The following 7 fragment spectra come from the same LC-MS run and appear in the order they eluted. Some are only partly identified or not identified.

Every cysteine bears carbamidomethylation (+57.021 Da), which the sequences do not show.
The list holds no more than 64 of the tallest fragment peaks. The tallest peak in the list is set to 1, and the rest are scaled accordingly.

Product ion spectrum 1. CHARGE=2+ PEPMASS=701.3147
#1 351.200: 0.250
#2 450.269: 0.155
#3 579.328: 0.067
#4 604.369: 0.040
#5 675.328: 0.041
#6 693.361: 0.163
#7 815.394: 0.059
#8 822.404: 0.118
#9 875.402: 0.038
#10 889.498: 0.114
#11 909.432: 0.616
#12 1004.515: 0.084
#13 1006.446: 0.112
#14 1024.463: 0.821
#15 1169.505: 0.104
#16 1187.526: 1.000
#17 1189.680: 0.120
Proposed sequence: DVYDSENEVGFK
Confidence: very high
Ions assigned: y3 at 351.200; y4 at 450.269; y6 at 693.361; y7 at 822.404; y8 at 909.432; y9 at 1024.463; y10 at 1187.526; y9-H2O at 1006.446; y10-H2O at 1169.505

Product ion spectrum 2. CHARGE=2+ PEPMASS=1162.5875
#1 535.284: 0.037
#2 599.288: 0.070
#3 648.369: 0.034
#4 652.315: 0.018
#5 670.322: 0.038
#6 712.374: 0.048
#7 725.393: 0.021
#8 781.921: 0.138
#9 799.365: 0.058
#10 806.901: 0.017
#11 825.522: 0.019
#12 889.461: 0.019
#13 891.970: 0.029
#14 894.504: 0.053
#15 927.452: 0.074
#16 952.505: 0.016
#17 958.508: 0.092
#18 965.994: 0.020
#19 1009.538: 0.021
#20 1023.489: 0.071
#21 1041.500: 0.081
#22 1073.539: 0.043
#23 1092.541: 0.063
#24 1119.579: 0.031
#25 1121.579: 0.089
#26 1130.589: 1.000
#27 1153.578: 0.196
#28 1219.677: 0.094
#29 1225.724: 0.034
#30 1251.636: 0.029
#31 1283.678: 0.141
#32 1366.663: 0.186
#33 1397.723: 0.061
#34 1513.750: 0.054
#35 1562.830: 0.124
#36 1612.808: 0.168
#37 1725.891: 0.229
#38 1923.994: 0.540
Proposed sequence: GGSGGPKEEKNPIDFVLGFM[Oxidation]TK
Confidence: high
Ions assigned: y5 at 599.288; y6 at 712.374; y8 at 958.508; y9 at 1073.539; y11 at 1283.678; y12 at 1397.723; b8 at 670.322; b9 at 799.365; b10 at 927.452; b11 at 1041.500; b13 at 1251.636; b14 at 1366.663; b15 at 1513.750; b16 at 1612.808; b16(2+) at 806.901; b17 at 1725.891; b18(2+) at 891.970; y9-CH4SO at 1009.538; y11-CH4SO at 1219.677; b8-H2O at 652.315; b11-H2O at 1023.489; precursor-CH4SO(2+) at 1130.589; precursor-H2O(2+) at 1153.578

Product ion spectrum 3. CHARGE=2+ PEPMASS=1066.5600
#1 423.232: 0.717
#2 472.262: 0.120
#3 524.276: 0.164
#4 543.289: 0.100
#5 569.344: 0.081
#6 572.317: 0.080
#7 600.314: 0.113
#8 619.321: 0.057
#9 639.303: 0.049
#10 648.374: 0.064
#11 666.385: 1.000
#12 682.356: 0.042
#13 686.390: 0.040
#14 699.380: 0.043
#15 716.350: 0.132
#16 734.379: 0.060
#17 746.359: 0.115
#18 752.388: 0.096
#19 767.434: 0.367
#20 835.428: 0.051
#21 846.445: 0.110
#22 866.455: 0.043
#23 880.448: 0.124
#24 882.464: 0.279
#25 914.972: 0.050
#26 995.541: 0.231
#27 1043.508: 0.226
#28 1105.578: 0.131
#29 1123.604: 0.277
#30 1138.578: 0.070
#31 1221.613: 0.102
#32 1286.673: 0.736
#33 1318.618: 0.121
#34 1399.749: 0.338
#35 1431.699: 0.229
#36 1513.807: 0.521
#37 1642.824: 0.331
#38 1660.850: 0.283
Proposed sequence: FVGPAFNLYQLDTPPLDPK
Confidence: very high
Ions assigned: y6 at 666.385; y7 at 767.434; y8 at 882.464; y9 at 995.541; y10 at 1123.604; y11 at 1286.673; y12 at 1399.749; y13 at 1513.807; y15(2+) at 866.455; y16(2+) at 914.972; b5 at 472.262; b6 at 619.321; b8 at 846.445; b15 at 1660.850; y6-H2O at 648.374; y10-H2O at 1105.578; b7-NH3 at 716.350; b15-H2O at 1642.824

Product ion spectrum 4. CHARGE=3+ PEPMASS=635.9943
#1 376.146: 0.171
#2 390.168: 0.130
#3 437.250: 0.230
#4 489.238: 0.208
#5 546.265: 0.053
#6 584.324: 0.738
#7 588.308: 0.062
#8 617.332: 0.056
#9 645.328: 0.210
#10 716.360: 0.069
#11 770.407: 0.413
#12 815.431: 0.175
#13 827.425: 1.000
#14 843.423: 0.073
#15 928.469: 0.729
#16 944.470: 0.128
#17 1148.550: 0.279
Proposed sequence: VM[Oxidation]ELVGLGYTGWFVYR
Confidence: very high
Ions assigned: y3 at 437.250; y4 at 584.324; y5 at 770.407; y6 at 827.425; y7 at 928.469; y8(2+) at 546.265; y9 at 1148.550; b4 at 489.238; b5 at 588.308; b6 at 645.328; b8 at 815.431; a6 at 617.332; int(M[Oxidation]EL) at 390.168

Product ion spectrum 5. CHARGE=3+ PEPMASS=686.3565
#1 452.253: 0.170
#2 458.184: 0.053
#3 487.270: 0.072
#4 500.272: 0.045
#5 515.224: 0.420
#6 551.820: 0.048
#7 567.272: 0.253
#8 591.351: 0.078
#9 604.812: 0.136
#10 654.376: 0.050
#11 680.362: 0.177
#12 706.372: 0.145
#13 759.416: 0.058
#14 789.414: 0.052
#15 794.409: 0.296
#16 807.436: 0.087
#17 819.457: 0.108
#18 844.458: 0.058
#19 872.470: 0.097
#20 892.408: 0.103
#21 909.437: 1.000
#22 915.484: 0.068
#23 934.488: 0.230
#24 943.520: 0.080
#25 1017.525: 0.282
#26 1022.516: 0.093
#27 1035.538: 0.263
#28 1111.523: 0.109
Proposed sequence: DLTTKLFDTIDNLDYAAK
Confidence: high
Ions assigned: y4 at 452.253; y5 at 567.272; y6 at 680.362; y7 at 794.409; y8 at 909.437; y9 at 1022.516; b7 at 819.457; b8 at 934.488; b9 at 1035.538; y8-NH3 at 892.408; b6-H2O at 654.376; b9-H2O at 1017.525

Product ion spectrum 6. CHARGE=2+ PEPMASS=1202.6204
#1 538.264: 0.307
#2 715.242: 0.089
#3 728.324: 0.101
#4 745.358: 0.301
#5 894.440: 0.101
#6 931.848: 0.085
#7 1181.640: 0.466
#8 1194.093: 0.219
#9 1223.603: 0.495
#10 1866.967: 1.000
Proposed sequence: [Gln->pyro-Glu]-QGIPLITGRFDSLEQLDEFSR
Confidence: low
Ions assigned: y4 at 538.264; y7 at 894.440; y10 at 1223.603; b11 at 1181.640; b17 at 1866.967; precursor-NH3(2+) at 1194.093

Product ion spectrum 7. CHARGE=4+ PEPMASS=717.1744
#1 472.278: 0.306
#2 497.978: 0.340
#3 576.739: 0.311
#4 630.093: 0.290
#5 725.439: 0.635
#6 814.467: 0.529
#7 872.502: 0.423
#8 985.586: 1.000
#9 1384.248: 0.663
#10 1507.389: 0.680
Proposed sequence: RPVATTVFLIGTAAALWLGIGATLPIDK
Confidence: low
Ions assigned: y4 at 472.278; y8 at 814.467; b7 at 725.439; b8 at 872.502; b9 at 985.586

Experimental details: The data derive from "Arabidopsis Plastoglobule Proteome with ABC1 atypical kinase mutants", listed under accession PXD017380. The sample was sourced from Arabidopsis thaliana. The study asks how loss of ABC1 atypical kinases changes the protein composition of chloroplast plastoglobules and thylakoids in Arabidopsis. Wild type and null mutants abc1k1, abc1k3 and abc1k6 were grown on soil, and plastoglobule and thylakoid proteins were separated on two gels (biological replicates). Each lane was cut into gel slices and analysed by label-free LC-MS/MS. Conditions of this sample: strain: Col-0; time: 2.5 weeks growth; medium: soil, 16 hour photoperiod. Peptides were generated by digestion with trypsin. MS used: Q Exactive.